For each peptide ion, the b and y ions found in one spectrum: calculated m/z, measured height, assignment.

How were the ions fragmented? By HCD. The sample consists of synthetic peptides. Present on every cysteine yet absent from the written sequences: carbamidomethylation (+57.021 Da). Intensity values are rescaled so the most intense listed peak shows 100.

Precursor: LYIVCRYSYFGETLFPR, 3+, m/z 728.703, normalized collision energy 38
175.119 43 y1
272.172 57 y2
277.155 100 b2
390.239 10 b3
419.240 37 y3
532.324 29 y4
633.372 61 y5
762.414 18 y6
768.386 10 y12++
819.436 97 y7
848.401 32 y13++
897.935 63 y14++
954.477 93 y15++
966.504 46 y8
968.502 5 b7
1036.009 25 y16++
1055.534 13 b8
1129.568 14 y9
1216.600 16 y10
1218.598 14 b9
1379.663 16 y11

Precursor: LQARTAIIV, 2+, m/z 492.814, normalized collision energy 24
118.086 12 y1
231.170 25 y2
242.150 5 b2
313.187 1 b3
321.190 4 b6++
344.254 1 y3
377.732 23 b7++
434.274 13 b8++
436.272 1 y8++
469.288 1 b4
570.336 1 b5
641.373 11 b6
672.440 1 y6
743.477 10 y7
754.457 100 b7
867.541 30 b8
871.536 1 y8

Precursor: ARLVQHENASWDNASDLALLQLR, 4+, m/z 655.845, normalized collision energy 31
175.119 41 y1
288.203 16 y2
353.211 8 b6++
416.262 48 y3
417.733 9 b7++
440.298 9 b4
474.754 21 b8++
510.273 30 b9++
529.346 100 y4
531.590 12 b14+++
553.789 32 b10++
568.357 16 b5
642.430 91 y5
646.828 22 b11++
704.342 61 b12++
713.467 91 y6
735.706 7 b20+++
761.363 70 b13++
796.882 31 b14++
826.551 25 y7
834.458 12 b7
897.911 64 b16++
941.578 25 y8
989.972 9 b18++
1019.538 12 b9
1028.610 13 y9

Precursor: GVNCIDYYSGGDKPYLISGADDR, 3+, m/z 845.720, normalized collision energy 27
136.074 4 imm. Y
157.097 21 b2
175.119 12 y1
271.140 22 b3
290.146 32 y2
310.635 1 y6++
367.177 1 y7++
405.173 3 y3
423.719 1 y8++
431.171 19 b4
476.210 3 y4
533.231 16 y5
544.255 7 b5
553.777 9 y10++
617.825 8 y11++
620.263 44 y6
659.282 5 b6
675.338 2 y12++
703.849 4 y13++
732.360 19 y14++
733.348 29 y7
775.876 49 y15++
822.345 5 b7
846.432 34 y8
857.408 44 y16++
938.939 36 y17++
985.408 2 b8
996.453 100 y18++
1001.964 2 b18++
1009.495 5 y9
1052.995 46 y19++
1072.440 1 b9
1106.548 29 y10
1133.010 25 y20++
1190.031 26 y21++
1234.643 4 y11
1349.670 1 y12
1406.691 1 y13
1463.713 2 y14
1550.745 3 y15

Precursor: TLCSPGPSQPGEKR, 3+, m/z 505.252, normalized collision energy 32
175.119 5 y1
215.139 16 b2
293.669 6 y5++
303.214 9 y2
357.698 1 y6++
375.170 4 b3
401.214 1 y7++
449.741 15 y8++
462.202 1 b4
478.251 16 y9++
489.278 3 y4
526.778 100 y10++
570.294 24 y11++
586.331 45 y5
616.276 3 b6
650.309 17 y12++
706.851 1 y13++
714.389 4 y6
800.361 1 b8
801.421 5 y7
898.474 9 y8
955.496 11 y9
1052.548 14 y10

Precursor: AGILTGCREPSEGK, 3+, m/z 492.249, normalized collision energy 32
129.066 5 b2
147.113 6 y1
204.134 26 y2
242.150 16 b3
333.177 3 y3
355.234 1 b4
401.706 1 y7++
420.209 1 y4
456.282 1 b5
481.722 2 y8++
510.232 26 y9++
517.262 11 y5
560.756 87 y10++
571.785 1 b11++
617.298 100 y11++
646.304 1 y6
673.840 11 y12++
702.351 25 y13++
802.405 1 y7
962.436 1 y8
1019.457 9 y9
1120.505 6 y10
1233.589 1 y11

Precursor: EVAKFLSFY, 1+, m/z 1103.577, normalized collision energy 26
229.118 4 b2
300.155 11 b3
329.150 2 y2
416.182 4 y3
428.250 29 b4
575.319 67 b5
676.334 8 y5
688.403 100 b6
775.435 53 b7
804.429 31 y6
875.466 27 y7
922.503 83 b8
974.535 3 y8

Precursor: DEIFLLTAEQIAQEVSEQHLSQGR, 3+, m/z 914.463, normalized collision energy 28
175.119 6 y1
232.140 7 y2
245.077 54 b2
358.161 57 b3
447.231 13 y4
505.229 46 b4
521.257 5 y9++
560.315 5 y5
618.313 32 b5
697.374 12 y6
699.342 4 y12++
731.397 12 b6
734.861 20 y13++
791.403 14 y14++
825.433 6 y7
832.445 6 b7
855.432 16 y15++
919.953 41 y16++
955.472 45 y17++
1005.996 100 y18++
1041.507 12 y9
1062.538 89 y19++
1119.080 42 y20++
1140.576 6 y10
1192.614 40 y21++
1269.618 6 y11
1468.714 6 y13

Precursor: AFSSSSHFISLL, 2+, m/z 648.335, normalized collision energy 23
132.102 34 y1
219.113 46 b2
245.186 41 y2
306.145 17 b3
332.218 27 y3
482.730 4 b9++
526.246 18 b10++
539.282 19 y10++
582.788 45 b11++
592.370 2 y5
612.817 5 y11++
704.300 5 b7
729.429 3 y6
816.461 8 y7
851.368 13 b8
903.493 12 y8
964.452 71 b9
990.525 23 y9
1051.484 76 b10
1077.557 100 y10
1164.568 50 b11

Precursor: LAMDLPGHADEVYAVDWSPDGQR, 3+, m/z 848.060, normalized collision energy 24
175.119 5 y1
185.128 10 b2
286.643 5 y5++
303.178 1 y2
316.169 2 b3
330.159 1 y6++
360.199 20 y3
423.199 6 y7++
431.196 11 b4
475.226 5 y4
480.712 3 y8++
511.242 1 b10++
530.246 7 y9++
544.280 9 b5
565.765 3 y10++
572.279 100 y5
575.763 11 b11++
625.298 24 b12++
647.297 5 y11++
659.311 91 y6
696.831 1 y12++
706.829 29 b13++
742.348 45 b14++
761.352 1 y13++
791.882 11 b15++
835.413 2 b8
845.390 71 y7
849.396 17 b16++
906.450 2 b9
922.914 1 y16++
942.435 10 b17++
960.417 92 y8
985.951 6 b18++
999.951 10 y18++
1021.477 2 b10
1056.493 3 y19++
1059.485 37 y9
1114.006 3 y20++
1130.522 19 y10
1150.520 12 b11
1179.526 5 y21++
1215.045 1 y22++
1249.588 37 b12
1293.586 8 y11
1412.651 10 b13
1483.689 14 b14
1521.697 1 y13
1582.757 5 b15
1697.784 7 b16
1970.895 1 b18

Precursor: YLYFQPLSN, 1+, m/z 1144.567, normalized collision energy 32
220.093 40 y2
277.155 68 b2
333.177 13 y3
430.230 100 y4
440.218 51 b3
558.288 7 y5
587.286 12 b4

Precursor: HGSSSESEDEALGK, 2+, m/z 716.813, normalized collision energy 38
147.113 29 y1
195.088 69 b2
204.134 100 y2
282.120 13 b3
317.218 43 y3
369.152 8 b4
388.255 14 y4
517.298 14 y5
585.226 22 b6
672.258 11 b7
801.301 15 b8
916.328 46 b9
977.442 9 y9
1045.370 37 b10
1116.408 46 b11
1151.506 9 y11
1229.492 9 b12
1295.560 17 y13